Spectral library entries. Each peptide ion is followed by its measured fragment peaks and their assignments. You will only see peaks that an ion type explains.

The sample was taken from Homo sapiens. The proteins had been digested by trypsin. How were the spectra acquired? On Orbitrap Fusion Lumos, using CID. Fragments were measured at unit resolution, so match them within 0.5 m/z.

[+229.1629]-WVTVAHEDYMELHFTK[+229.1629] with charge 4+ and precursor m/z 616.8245
[376.29,0.31] "y1"
[377.28,0.08] "y1 iso1"
[381.42,0.26] "y4^2"
[437.93,0.52] "y5^2"
[462.47,0.27] "b6^2"
[477.36,0.76] "y2"
[478.38,0.18] "y2 iso1"
[515.37,0.06] "b2"
[527.06,0.46] "b7^2"
[584.30,0.32] "b8^2 or y12^3"
[624.44,0.80] "y3"
[625.41,0.30] "y3 iso1"
[649.63,0.17] "y8^2"
[666.16,0.38] "b9^2"
[697.47,0.17] "b4-H2O or b15^3"
[707.16,0.42] "y9^2"
[715.53,0.17] "b4"
[716.48,0.10] "b4 iso1"
[731.36,0.10] "b10^2"
[761.46,0.11] "y4"
[771.81,0.77] "y10^2"
[786.53,0.40] "b5"
[795.85,0.59] "b11^2"
[840.21,0.23] "y11^2"
[852.82,1.00] "b12^2"
[875.68,0.10] "y12^2"
P(correct): 0.99

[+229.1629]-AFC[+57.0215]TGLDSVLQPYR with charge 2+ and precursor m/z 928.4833
[301.27,0.12] "b1"
[418.27,0.14] "y3-NH3"
[420.30,0.06] "a2"
[435.30,0.18] "y3"
[436.29,0.06] "y3 iso1"
[448.33,0.13] "b2"
[546.32,0.06] "y4-NH3"
[563.33,0.06] "y4"
[580.44,0.06] "a3"
[608.39,0.12] "b3"
[676.50,0.09] "y5"
[681.44,0.05] "a4"
[709.38,0.08] "b4"
[766.50,0.11] "b5"
[767.46,0.07] "b5 iso1"
[862.59,1.00] "y7"
[879.57,0.12] "b6"
[977.62,0.10] "y8"
[994.58,0.80] "b7"
[1081.62,0.07] "b8"
[1147.74,0.11] "y10"
[1163.64,0.06] "b9-NH3"
[1180.69,0.10] "b9"
[1248.72,0.10] "y11"
[1293.76,0.11] "b10"
[1408.73,0.06] "y12"
[1421.82,0.19] "b11"
[1555.83,0.06] "y13"
P(correct): 0.99

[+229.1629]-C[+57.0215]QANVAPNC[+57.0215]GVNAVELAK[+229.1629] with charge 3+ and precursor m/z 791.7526
[376.30,0.55] "y1"
[377.34,0.09] "y1 iso1"
[429.30,0.04] "y2-H2O"
[447.37,0.57] "y2"
[448.35,0.12] "y2 iso1"
[560.46,0.30] "y3"
[561.50,0.11] "y3 iso1"
[623.09,0.09] "b9^2"
[642.31,0.05] "b10-H2O^2"
[671.54,0.04] "y4-H2O"
[689.52,0.48] "y4"
[690.52,0.18] "y4 iso1"
[701.20,0.14] "b11^2"
[703.42,0.08] "b4"
[704.42,0.04] "b4 iso1"
[751.34,0.82] "y12^2"
[802.50,0.34] "b5"
[803.54,0.21] "b5 iso1"
[843.37,0.57] "b14^2"
[859.63,0.05] "y6"
[873.54,1.00] "b6"
[874.51,0.61] "b6 iso1"
[973.65,0.12] "y7"
[974.67,0.09] "y7 iso1"
[999.49,0.14] "b17^2"
[1084.62,0.04] "b8"
[1400.70,0.06] "b11"
P(correct): 0.99